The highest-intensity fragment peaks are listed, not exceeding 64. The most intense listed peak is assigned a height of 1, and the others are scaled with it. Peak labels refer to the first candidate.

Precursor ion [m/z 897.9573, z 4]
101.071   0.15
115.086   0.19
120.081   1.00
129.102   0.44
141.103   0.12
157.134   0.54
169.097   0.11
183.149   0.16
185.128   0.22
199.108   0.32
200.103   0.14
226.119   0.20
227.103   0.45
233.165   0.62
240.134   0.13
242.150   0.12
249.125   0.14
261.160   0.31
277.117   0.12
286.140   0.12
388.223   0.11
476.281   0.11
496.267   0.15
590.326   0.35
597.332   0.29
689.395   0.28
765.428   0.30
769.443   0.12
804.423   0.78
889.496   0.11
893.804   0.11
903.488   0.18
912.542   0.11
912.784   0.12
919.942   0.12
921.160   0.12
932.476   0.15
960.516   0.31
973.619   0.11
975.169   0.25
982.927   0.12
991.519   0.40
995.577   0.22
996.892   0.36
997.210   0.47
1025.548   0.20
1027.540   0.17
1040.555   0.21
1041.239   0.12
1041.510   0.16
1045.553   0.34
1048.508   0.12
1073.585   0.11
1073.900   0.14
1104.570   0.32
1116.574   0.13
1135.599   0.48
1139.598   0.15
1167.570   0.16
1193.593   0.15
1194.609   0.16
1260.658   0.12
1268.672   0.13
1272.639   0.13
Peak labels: 476.281 = y4, 590.326 = y5, 689.395 = y6, 804.423 = y7, 903.488 = y8, 960.516 = y9, 1104.570 = y11, 1260.658 = y13, 1167.570 = y22++, 1272.639 = y24++, 277.117 = b2, 932.476 = b8, 1045.553 = b9, 1193.593 = b21++, 1041.510 = y20-H2O++, 1027.540 = b9-H2O, 249.125 = a2, 120.081 = immonium F
Proposed peptides:
  EFLEDKLGIPISFFNPMHNVGVGSGVDVNTISR [fairly confident, 90%]
Modified residues: none | Formula: C161H250N42O49S | Calculated monoisotopic mass: 3587.8083 Da | Precursor mass error: -2.3 ppm | Bonds covered: 13 of 32 | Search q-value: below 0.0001 | From protein: Cell division protein FtsA (Amuc_1101, B2UR42) | Position in protein: 284-316 | Organism: Akkermansia muciniphila

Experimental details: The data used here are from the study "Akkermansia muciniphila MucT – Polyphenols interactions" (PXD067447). The origin of the sample is Akkermansia muciniphila ATCC BAA-835. Experimental condition: strain: MucT (ATCC BAA-835); material: cells; medium: basal medium; treatment: vehicle control; time: 12 h. Digestion: trypsin. Acquired on Orbitrap Exploris 480 with HCD.